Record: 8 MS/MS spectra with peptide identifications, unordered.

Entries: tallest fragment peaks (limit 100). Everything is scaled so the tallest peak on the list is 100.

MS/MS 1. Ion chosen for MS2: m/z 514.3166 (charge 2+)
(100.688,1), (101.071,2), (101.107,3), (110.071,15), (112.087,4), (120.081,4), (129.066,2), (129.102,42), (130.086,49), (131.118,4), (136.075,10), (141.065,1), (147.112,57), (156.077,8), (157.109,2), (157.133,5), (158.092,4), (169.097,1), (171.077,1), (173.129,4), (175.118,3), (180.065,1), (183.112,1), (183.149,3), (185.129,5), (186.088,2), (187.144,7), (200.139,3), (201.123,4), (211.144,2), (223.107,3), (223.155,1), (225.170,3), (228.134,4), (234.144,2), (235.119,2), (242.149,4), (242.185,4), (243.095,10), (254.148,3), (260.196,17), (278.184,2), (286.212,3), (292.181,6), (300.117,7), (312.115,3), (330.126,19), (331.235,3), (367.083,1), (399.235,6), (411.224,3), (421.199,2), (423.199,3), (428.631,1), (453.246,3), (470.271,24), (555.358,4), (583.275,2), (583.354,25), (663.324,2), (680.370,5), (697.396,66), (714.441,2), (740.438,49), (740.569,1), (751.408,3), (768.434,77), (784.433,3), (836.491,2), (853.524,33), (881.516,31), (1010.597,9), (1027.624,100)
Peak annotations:
imm K	101.107
imm R-NH3	112.087
y(1)-H2O	129.102
y(1)-NH3	130.086
y(1)	147.112
AI-CO internal	157.133
NA-CO internal	158.092
AI internal	185.129
NA internal	186.088
IN-CO internal	200.139
IN internal	228.134
y(2)-H2O	242.185
y(2)	260.196
b(5)²⁺	292.181
y(3)	331.235
b(3)	399.235
b(4)-NH3	453.246
b(4)	470.271
a(5)	555.358
b(5)	583.354
b(6)-NH3	680.370
b(6)	697.396
a(7)	740.438
b(7)-NH3	751.408
b(7)	768.434
a(8)	853.524
b(8)	881.516
parent	1027.624
Top candidate: RIEAINAIK, 99%
Modified residues: none | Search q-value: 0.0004 | Protein: Proteasome regulatory particle lid subunit (DASC09_028300, A0AAV5QLU2) | Location: 428-436

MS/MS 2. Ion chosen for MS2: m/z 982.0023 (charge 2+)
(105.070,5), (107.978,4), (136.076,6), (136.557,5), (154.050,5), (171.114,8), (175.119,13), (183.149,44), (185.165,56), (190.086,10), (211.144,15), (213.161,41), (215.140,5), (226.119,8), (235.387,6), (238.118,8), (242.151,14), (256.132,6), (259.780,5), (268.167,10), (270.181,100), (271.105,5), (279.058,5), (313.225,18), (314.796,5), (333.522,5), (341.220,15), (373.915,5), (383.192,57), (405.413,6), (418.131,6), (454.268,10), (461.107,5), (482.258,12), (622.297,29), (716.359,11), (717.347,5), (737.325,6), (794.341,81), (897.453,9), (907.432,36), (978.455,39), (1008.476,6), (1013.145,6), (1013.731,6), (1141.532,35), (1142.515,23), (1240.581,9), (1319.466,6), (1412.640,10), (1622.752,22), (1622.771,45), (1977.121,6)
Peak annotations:
imm Y	136.076
IG internal	171.114
y(1)	175.119
PL-CO internal	183.149
a(2)	185.165
PL internal	211.144
b(2)	213.161
GAP internal	226.119
IGA internal	242.151
PLG internal	268.167
b(3)	270.181
a(4)	313.225
b(4)	341.220
PLGD internal	383.192
PLGDV internal	482.258
y(5)	622.297
y(6)	737.325
y(7)	794.341
y(8)	907.432
y(9)	978.455
y(10)	1141.532
y(11)	1240.581
y(13)	1412.640
y(15)	1622.771
Top candidate: VIGAPLGDVYAIGDC[Carbamidomethyl]STVR, 99%
Modified residues: carbamidomethylation on C15 | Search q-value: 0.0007 | Protein: NADH:ubiquinone reductase (non-electrogenic) (DASC09_010990, A0AAV5QGC4) | Location: 464-482

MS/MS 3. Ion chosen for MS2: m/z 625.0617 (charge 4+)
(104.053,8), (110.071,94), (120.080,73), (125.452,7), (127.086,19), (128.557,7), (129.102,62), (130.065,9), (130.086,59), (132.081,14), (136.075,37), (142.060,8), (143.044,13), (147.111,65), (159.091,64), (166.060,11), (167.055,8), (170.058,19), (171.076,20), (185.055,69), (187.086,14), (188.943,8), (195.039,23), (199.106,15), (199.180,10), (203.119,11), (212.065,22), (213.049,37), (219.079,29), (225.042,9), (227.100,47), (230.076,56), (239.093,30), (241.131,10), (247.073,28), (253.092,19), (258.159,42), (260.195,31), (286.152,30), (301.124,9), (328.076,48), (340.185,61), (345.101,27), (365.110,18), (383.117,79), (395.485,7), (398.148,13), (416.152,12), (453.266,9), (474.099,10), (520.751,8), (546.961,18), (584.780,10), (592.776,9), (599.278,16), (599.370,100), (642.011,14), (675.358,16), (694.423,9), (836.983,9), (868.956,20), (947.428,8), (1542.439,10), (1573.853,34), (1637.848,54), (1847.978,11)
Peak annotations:
imm M	104.053
imm H	110.071
y(1)-H2O	129.102
y(1)-NH3	130.086
imm Y	136.075
y(1)	147.111
imm W	159.091
PE-CO internal	199.106
b(2)-H2O	212.065
b(2)-NH3	213.049
DM-CO internal	219.079
PE internal	227.100
b(2)	230.076
DM internal	247.073
HD internal	253.092
VW-CO internal	258.159
y(2)	260.195
VW internal	286.152
YH internal	301.124
b(3)-NH3	328.076
LPE internal	340.185
b(3)	345.101
HDY internal	416.152
LLPE internal	453.266
y(5)	599.370
y(14)²⁺	868.956
y(13)-CH4SO	1573.853
y(13)	1637.848
Top candidate: NDDMVWVHDYHLM[Oxidation]LLPELLK, 85% / none of these, 15%
Modified residues: oxidation on M13 | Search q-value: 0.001 | Protein: Trehalose-6-phosphate synthase (DASC09_042690, A0AAV5QR85) | Location: 135-154

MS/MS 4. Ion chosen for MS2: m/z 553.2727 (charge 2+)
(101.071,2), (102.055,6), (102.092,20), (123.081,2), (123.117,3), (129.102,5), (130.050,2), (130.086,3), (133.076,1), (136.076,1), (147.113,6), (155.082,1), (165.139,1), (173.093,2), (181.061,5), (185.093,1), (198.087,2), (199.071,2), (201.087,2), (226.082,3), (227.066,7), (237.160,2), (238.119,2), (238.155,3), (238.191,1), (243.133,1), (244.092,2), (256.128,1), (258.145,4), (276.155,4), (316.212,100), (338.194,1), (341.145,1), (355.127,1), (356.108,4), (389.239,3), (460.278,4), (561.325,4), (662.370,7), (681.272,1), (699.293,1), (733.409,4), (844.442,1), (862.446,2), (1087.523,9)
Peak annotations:
a(1)	101.071
imm E	102.055
y(1)-H2O	129.102
y(1)-NH3	130.086
y(1)	147.113
b(2)-H2O	226.082
b(2)-NH3	227.066
b(2)	244.092
y(2)-H2O	258.145
y(2)	276.155
b(3)-H2O	355.127
b(3)-NH3	356.108
y(3)	389.239
y(4)	460.278
y(5)	561.325
y(6)	662.370
b(7)-H2O	699.293
y(7)	733.409
y(8)-H2O	844.442
y(8)	862.446
Top candidate: QDEATTALEK, 99%
Modified residues: none | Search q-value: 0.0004 | Protein: Proteasome core particle subunit alpha 1 (DASC09_042560, A0AAV5QQT7) | Location: 170-179

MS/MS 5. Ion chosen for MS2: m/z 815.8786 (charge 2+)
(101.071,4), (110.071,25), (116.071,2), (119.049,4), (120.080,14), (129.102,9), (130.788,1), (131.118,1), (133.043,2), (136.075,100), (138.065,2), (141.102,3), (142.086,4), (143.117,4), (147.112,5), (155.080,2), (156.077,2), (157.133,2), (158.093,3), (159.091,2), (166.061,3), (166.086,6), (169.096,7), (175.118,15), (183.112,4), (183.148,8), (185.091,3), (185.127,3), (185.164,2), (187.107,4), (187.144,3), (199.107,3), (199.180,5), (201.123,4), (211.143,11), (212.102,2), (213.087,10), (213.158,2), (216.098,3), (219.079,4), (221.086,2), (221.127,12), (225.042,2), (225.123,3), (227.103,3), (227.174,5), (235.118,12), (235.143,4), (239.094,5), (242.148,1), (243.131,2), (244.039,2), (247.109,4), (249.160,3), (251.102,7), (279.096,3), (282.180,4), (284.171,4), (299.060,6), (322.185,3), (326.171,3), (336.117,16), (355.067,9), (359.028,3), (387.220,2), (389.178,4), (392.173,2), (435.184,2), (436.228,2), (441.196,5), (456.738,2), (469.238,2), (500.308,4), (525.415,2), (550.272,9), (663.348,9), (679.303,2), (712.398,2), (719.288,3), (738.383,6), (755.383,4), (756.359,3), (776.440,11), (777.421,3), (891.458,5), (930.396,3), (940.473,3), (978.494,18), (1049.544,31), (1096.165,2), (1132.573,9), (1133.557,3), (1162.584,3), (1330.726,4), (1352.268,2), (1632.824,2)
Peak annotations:
imm F	120.080
imm Y	136.075
y(1)-NH3	158.093
y(1)	175.118
LL-CO internal	199.180
M[Oxidation]A internal	219.079
LL internal	227.174
VM[Oxidation] internal	247.109
DY-CO internal	251.102
DY internal	279.096
y(2)	322.185
b(3)	336.117
b(4)	435.184
y(3)	436.228
y(4)	550.272
y(5)	663.348
y(6)	776.440
y(7)	891.458
y(8)	978.494
y(9)	1049.544
y(10)-CH4SO	1132.573
Top candidate: GDYVM[Oxidation]ASDLLNNFR, 99%
Modified residues: oxidation on M5 | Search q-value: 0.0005 | Protein: Eukaryotic translation initiation factor 3 subunit E (INT6, A0AAV5QUE9) | Location: 155-168

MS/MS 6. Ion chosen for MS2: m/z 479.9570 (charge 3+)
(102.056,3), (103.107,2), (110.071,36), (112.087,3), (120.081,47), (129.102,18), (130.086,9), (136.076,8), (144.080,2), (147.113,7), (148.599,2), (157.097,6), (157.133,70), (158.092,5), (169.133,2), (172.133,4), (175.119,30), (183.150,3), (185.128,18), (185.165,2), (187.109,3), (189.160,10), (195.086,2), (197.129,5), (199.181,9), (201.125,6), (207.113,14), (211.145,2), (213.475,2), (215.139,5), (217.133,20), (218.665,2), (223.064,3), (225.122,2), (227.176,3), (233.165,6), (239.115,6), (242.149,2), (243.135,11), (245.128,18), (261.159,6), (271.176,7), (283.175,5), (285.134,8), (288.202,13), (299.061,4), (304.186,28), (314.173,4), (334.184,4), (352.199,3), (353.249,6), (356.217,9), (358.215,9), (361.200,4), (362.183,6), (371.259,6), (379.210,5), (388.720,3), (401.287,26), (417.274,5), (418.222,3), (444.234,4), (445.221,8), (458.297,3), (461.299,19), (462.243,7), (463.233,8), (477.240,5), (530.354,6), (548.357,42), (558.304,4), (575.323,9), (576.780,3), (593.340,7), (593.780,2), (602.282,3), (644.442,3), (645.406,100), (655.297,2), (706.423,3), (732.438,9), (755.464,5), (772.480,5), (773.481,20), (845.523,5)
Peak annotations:
imm H	110.071
imm R-NH3	112.087
imm F	120.081
y(1)-NH3	158.092
y(1)	175.119
TI-H2O internal	197.129
IL-CO internal	199.181
LS internal	201.125
TI internal	215.139
PF-CO internal	217.133
b(2)-NH3	225.122
IL internal	227.176
FL-CO internal	233.165
HT internal	239.115
b(2)	242.149
PF internal	245.128
FL internal	261.159
y(2)-NH3	271.176
y(2)	288.202
LHT internal	352.199
PFL internal	358.215
b(3)-H2O	361.200
b(3)-NH3	362.183
b(3)	379.210
b(7)-NH3²⁺	388.720
y(3)	401.287
b(4)-H2O	462.243
b(4)-NH3	463.233
y(4)	548.357
b(5)-H2O	575.323
b(5)	593.340
y(5)	645.406
b(6)	706.423
y(6)	732.438
y(7)	845.523
Top candidate: QLHTILSPFLLR, 99%
Modified residues: none | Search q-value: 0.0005 | Protein: Chromatin-remodeling ATPase (DASC09_051300, A0AAV5QUD3) | Location: 375-386

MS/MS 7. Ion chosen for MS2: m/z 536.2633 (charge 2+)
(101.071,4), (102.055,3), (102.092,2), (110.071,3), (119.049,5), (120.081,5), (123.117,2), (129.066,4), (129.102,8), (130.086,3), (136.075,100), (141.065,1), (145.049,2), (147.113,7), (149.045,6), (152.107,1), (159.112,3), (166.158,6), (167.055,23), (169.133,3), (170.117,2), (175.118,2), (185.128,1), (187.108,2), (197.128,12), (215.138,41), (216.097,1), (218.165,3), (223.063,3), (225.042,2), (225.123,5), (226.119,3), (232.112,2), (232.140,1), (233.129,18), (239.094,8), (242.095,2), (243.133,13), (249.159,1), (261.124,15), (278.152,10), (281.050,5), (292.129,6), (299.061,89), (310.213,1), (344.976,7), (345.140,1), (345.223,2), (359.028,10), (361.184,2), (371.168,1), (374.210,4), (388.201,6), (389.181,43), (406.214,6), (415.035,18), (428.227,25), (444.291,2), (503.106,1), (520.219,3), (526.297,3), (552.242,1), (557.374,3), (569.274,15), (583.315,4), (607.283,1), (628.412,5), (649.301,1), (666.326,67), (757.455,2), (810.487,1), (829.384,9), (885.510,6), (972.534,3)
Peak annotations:
imm Q	101.071
a(1)	102.055
y(1)-H2O	129.102
y(1)-NH3	130.086
imm Y	136.075
y(1)	147.113
a(2)	215.138
b(2)-H2O	225.123
b(2)	243.133
y(2)-NH3	261.124
y(2)	278.152
YQ internal	292.129
LYP internal	374.210
y(3)-H2O	388.201
y(3)-NH3	389.181
y(3)	406.214
PYQM internal	520.219
y(4)-NH3	552.242
y(4)	569.274
y(5)-NH3	649.301
y(6)	829.384
Top candidate: ELYPYQMK, 99%
Modified residues: none | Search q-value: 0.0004 | Protein: Cub1 protein (DASC09_050310, A0AAV5QSK2) | Location: 431-438

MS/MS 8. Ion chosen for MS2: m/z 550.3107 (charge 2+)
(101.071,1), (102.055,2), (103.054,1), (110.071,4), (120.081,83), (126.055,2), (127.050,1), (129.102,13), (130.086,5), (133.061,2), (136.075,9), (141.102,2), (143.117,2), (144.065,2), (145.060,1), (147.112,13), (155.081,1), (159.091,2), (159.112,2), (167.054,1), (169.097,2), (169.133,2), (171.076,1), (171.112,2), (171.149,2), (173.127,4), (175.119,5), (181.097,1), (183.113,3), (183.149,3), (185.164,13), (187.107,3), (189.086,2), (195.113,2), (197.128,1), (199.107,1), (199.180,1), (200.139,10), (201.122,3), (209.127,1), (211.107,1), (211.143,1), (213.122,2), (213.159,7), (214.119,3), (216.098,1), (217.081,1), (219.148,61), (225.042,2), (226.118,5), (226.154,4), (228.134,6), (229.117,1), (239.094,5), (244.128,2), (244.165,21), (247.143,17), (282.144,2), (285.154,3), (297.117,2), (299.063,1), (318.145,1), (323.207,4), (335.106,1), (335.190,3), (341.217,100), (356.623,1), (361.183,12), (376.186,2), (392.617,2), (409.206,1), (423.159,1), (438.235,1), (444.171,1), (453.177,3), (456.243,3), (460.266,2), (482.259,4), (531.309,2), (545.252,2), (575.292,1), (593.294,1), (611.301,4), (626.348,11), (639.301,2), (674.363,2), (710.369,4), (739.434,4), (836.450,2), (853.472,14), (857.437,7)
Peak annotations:
imm F	120.081
y(1)-H2O	129.102
y(1)-NH3	130.086
LG-CO internal	143.117
y(1)	147.112
LG internal	171.112
PP internal	195.113
NL-CO internal	200.139
ID-CO internal	201.122
VN internal	214.119
a(2)	219.148
y(2)-H2O	226.154
NL internal	228.134
ID internal	229.117
y(2)	244.165
b(2)	247.143
NLG internal	285.154
y(3)-H2O	323.207
y(3)	341.217
b(3)	361.183
y(4)-H2O	438.235
y(4)	456.243
y(6)	626.348
y(7)	739.434
y(8)-NH3	836.450
y(8)	853.472
Top candidate: FVNLGIDPPK, 99%
Modified residues: none | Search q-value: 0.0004 | Protein: 26S proteasome regulatory subunit 7 homolog (DASC09_010910, A0AAV5QGN8) | Location: 232-241

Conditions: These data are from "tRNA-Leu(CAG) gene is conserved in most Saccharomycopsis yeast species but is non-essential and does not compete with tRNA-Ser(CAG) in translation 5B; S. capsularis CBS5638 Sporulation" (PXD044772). The sample was prepared from Saccharomycopsis capsularis. Proteolysis was carried out with trypsin. Note that the instrument was Q Exactive. Charge deconvolution was applied to those fragments whose charge was readable.